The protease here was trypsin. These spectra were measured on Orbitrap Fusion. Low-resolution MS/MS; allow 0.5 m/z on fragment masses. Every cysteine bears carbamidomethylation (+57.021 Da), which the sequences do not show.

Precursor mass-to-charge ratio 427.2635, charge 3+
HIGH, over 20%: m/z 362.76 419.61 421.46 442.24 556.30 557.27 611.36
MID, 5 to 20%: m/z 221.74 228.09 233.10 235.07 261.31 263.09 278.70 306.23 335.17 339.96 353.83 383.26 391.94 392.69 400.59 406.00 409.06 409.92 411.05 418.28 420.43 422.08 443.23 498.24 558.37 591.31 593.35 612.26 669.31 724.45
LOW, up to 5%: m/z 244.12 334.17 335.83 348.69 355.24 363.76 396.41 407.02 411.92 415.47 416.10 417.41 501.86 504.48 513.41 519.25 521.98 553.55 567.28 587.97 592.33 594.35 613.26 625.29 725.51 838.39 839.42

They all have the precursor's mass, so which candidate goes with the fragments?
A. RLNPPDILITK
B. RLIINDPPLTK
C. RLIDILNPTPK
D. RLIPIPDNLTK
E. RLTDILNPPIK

C
Matched b and y ions by option: 2 for A, 7 for B, 18 for C, 4 for D and 3 for E.

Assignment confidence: 99%
Annotation:
y2 244.12
y4 442.24
y4++ 221.74
y5 556.30
y5++ 278.70
y6 669.31
y6++ 335.17
b3 383.26
b4 498.24
b5 611.36
b5++ 306.23
b6 724.45
b6++ 362.76
b7 838.39
b7++ 419.61
b10++ 567.28
b5-H2O 593.35
b6-H2O++ 353.83
a3 355.24
precursor-H2O+++ 421.46
y4 M+1 443.23
y5 M+1 557.27
b5 M+1 612.26
b6 M+1 725.51